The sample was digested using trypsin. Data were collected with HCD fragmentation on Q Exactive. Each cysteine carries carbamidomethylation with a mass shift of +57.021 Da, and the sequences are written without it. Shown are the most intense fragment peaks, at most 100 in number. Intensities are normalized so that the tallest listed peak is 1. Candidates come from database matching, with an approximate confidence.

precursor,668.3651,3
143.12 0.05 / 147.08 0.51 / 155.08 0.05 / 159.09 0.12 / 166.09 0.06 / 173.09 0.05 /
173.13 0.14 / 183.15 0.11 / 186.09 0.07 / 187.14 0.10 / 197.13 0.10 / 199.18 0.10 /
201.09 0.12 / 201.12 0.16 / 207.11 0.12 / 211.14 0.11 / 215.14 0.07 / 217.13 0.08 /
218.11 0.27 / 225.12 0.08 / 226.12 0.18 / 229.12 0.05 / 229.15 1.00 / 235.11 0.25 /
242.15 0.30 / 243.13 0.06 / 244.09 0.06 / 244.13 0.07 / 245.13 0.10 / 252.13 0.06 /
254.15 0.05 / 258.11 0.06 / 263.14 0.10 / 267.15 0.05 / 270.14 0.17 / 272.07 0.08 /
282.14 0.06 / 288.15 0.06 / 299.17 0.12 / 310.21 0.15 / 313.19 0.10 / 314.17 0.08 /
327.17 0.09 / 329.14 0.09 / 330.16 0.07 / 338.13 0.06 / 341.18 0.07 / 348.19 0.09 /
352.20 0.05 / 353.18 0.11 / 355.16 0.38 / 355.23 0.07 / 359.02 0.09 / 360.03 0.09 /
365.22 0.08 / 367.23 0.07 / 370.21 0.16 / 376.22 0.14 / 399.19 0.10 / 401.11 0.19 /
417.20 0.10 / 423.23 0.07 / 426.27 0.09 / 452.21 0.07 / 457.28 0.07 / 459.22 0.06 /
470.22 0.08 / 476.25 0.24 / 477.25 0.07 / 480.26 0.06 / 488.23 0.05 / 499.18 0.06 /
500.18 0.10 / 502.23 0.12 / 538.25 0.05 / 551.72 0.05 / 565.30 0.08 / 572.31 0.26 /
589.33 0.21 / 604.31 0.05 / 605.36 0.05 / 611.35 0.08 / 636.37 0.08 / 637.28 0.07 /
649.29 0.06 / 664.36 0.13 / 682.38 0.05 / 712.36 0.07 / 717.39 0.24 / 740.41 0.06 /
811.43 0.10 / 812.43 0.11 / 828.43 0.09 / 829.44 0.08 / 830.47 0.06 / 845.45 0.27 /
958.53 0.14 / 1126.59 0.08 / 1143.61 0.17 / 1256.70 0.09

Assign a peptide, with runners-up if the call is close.
* YALQLQQIQGLISSIEAQ (firm, 99%)

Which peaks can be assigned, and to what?
147.08: y1; 218.11: y2; 235.11: b2; 348.19: b3; 476.25: b4; 589.33: b5; 717.39: b6; 845.45: b7; 958.53: b8; 1143.61: b10; 1256.70: b11; 201.09: y2-NH3; 329.14: y3-H2O; 459.22: b4-NH3; 572.31: b5-NH3; 828.43: b7-NH3; 1126.59: b10-NH3; 207.11: a2; 270.14: internal ISS-H2O; 288.15: internal ISS; 299.17: internal IQG; 313.19: internal ALQ; 314.17: internal IEA; 330.16: internal SIE; 355.23: internal LQL; 370.21: internal QLQ; 417.20: internal SSIE; 426.27: internal ALQL

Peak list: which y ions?
y1 and y2.